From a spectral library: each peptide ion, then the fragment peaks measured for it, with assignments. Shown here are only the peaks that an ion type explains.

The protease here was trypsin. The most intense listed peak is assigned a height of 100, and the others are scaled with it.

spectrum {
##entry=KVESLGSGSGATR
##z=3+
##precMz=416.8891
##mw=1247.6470
175.120 30% y1
201.123 8% int SL
237.125 8% y5-18^2
259.140 8% y2-17
276.167 24% y2
289.114 26% int GSGS
404.226 100% y4
426.235 17% b4-18
444.246 32% b4
491.258 64% y5
530.268 14% y6-18
548.279 57% y6
557.330 10% b5
596.342 7% b6-18
614.350 23% b6
617.299 21% y7-18
635.313 16% y7
674.320 35% y8-18
683.368 7% b7-18
692.333 21% y8
}
Match confidence: 99%

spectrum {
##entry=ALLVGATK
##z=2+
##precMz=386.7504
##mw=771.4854
157.133 100% a2
248.161 22% y2
270.181 7% int LVG
376.219 46% y4
475.288 52% y5
588.372 81% y6
}
Match confidence: 98%

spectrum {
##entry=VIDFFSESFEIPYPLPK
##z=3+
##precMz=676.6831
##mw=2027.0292
102.055 15% imm. E
120.081 62% imm. F
129.101 10% y1-18
136.076 8% imm. Y
147.113 5% y1
183.150 7% int IP-28
185.162 30% a2
207.113 5% int FS-28
211.144 9% int IP
226.155 5% y2-18
235.108 10% int FS
244.164 41% y2
277.118 7% int FE
328.186 12% b3
364.152 7% int FSE
410.173 6% int DFF
454.304 44% y4
471.259 19% int IPYP
475.255 5% b4
617.363 14% y5
714.419 100% y6
827.505 14% y7
907.420 8% b8-18
925.436 6% b8
956.540 9% y8
}
Match confidence: 99%

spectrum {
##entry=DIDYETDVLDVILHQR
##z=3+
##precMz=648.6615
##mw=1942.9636
110.072 5% imm. H
136.075 12% imm. Y
175.119 13% y1
201.125 100% a2
303.178 6% y2
316.151 4% a3
344.147 12% b3
440.236 9% y3
666.398 15% y5
765.475 16% y6
880.495 45% y7
993.582 32% y8
1092.651 12% y9
1207.694 9% y10
1308.741 10% y11
}
Match confidence: 99%

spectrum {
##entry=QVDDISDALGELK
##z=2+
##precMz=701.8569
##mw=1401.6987
200.139 49% a2
260.197 19% y2
441.161 28% b4-17
446.263 25% y4
630.382 38% y6
745.407 19% y7
832.443 100% y8
945.525 25% y9
1060.546 17% y10
1175.579 61% y11
}
Match confidence: 99%